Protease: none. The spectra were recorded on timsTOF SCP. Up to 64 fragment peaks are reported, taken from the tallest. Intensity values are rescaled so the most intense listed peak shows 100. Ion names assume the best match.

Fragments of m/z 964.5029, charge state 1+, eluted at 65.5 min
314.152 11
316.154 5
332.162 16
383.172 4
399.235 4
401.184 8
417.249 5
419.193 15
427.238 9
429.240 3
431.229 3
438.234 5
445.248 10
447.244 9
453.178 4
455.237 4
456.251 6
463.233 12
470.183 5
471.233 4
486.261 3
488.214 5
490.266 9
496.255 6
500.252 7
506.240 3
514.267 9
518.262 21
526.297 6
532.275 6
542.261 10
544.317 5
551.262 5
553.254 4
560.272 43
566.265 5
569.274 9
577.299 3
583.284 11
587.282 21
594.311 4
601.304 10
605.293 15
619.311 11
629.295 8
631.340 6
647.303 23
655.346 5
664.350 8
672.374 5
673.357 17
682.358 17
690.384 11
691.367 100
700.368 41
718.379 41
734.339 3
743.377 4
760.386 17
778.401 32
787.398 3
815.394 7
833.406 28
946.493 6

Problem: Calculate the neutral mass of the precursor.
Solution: (m/z − 1.00728) × 1 = 963.496 Da.

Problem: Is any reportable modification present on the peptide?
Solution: No.

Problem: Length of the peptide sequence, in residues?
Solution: A total of 9 residues.

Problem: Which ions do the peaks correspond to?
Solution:
- SPF-H2O internal, 314.152
- SLD internal, 316.154
- SPF internal, 332.162
- SSPF internal, 419.193
- y4-H2O, 429.240
- PFSL internal, 445.248
- y4, 447.244
- a5, 490.266
- b5-H2O, 500.252
- b5, 518.262
- PFSLD internal, 560.272
- a6, 577.299
- b6-H2O, 587.282
- y5, 594.311
- b6, 605.293
- y6-H2O, 673.357
- a7, 690.384
- y6, 691.367
- b7-H2O, 700.368
- b7, 718.379
- y7-H2O, 760.386
- y7, 778.401
- b8-H2O, 815.394
- b8, 833.406
- p-H2O, 946.493

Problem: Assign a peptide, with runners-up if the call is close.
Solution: VSSPFSLDL, 0.99